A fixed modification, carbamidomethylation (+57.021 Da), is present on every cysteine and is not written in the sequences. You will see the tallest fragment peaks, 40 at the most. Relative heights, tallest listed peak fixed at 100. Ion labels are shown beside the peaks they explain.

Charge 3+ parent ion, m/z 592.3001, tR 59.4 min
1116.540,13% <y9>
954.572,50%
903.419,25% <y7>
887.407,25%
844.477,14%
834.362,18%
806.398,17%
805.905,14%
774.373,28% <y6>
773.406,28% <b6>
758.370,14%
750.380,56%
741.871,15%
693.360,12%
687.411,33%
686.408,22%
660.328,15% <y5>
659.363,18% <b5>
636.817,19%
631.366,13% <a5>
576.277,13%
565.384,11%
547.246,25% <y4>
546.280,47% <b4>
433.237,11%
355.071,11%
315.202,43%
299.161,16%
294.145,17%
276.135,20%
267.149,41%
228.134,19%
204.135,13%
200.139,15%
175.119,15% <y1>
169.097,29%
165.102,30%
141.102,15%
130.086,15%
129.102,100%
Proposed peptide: RFQNINVENIEENR [99%]
Molecular formula: C74H119N25O26; Monoisotopic mass: 1773.8758 Da; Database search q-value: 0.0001; Source protein: Fructose-bisphosphate aldolase B (aldob, P53447); Protein's organism: Sparus aurata; Neutral mass: 1773.878 Da; Order not fixed by the main ion series: R1-N4, E11-N13

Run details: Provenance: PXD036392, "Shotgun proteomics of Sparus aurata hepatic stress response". Organism of origin: Sparus aurata. Liver proteins extracted in urea/thiourea/CHAPS, cleaned up, SP3 digestion with Trypsin/LysC; 500 ng peptides on nanoLC (50 cm C18 EASY-Spray) coupled to Q Exactive, positive-mode DDA top-10 HCD, label-free. Conditions of this sample: material: liver; trial: overcrowding; time: 54 days. Peptides were generated by digestion with trypsin. Instrument = Q Exactive.